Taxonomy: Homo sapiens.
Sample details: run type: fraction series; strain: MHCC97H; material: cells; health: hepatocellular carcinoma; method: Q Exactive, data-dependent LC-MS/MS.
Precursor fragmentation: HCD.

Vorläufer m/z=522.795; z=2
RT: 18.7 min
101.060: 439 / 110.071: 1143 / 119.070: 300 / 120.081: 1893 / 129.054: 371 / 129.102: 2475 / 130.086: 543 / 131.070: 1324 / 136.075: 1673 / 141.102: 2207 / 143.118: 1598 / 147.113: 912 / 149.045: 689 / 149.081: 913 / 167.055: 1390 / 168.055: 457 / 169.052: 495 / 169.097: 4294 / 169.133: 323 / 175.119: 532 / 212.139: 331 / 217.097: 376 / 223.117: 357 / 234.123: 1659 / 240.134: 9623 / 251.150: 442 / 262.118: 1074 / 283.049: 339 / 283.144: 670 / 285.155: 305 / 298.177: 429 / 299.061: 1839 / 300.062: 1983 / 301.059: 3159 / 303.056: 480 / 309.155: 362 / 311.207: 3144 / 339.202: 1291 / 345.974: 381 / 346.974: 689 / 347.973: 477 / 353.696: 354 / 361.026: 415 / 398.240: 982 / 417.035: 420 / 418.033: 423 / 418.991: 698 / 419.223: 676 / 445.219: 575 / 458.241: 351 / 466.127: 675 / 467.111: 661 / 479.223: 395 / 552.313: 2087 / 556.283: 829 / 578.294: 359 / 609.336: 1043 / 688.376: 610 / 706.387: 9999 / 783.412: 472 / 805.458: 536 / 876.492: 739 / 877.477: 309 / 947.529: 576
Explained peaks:
m/z 147.113: y1
m/z 398.240: y4
m/z 552.313: y6
m/z 609.336: y7
m/z 706.387: y8
m/z 353.696: y8 2+
m/z 805.458: y9
m/z 876.492: y10
m/z 947.529: y11
m/z 169.097: b2
m/z 240.134: b3
m/z 339.202: b4
m/z 129.102: y1-H2O
m/z 130.086: y1-NH3
m/z 783.412: b10-H2O
m/z 141.102: a2
m/z 212.139: a3
m/z 311.207: a4
m/z 309.155: PGPG internal
Leading candidate: PAAVPGPGPGPK
Estimated confidence: 99%
Runners-up: nothing close
Chemical formula: C48H77N13O13
Calculated mass: 1043.5764 Da
Share of listed intensity explained: 54%
Backbone bonds with an ion: 8 of 11
Protein match: Splicing factor, proline- and glutamine-rich (SFPQ, P23246)
Protein positions: 188-199
Protein's organism: Homo sapiens